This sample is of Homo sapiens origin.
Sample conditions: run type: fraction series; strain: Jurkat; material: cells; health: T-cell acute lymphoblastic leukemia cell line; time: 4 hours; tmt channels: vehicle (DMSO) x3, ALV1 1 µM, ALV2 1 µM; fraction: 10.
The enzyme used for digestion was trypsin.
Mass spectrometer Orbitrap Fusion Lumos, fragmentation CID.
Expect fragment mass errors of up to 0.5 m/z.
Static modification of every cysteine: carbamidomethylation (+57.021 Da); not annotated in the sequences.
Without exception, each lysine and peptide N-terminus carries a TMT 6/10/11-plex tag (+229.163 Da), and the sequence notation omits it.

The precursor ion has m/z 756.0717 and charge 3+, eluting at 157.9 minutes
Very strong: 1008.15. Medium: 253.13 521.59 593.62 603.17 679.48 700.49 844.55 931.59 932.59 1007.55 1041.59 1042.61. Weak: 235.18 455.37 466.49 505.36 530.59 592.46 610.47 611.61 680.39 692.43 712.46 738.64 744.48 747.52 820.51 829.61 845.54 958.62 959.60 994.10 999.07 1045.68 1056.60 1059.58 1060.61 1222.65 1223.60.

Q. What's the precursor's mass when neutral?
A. 2265.193 Da. Working: subtract the proton mass 1.00728 from the m/z, then multiply by 3.

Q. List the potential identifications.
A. LEIDEETYLSSFKPH
Confidence in the match: 99%

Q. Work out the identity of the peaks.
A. 253.13 is y2; 610.47 is y3; 844.55 is y5; 931.59 is y6; 466.49 is y6++; 700.49 is b4; 958.62 is b6; 1059.58 is b7; 1222.65 is b8; 1007.55 is b13++; 235.18 is y2-H2O; 592.46 is y3-H2O; 1041.59 is b7-H2O; 521.59 is b7-H2O++; 603.17 is b8-H2O++; 845.54 is y5 iso1; 1042.61 is b7-H2O iso1

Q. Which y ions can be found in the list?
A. y2, y3, y5 and y6.

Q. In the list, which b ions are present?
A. b4, b6, b7, b8 and b13.

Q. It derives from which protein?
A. Exosome RNA helicase MTR4 (MTREX, P42285), residues 951 to 965.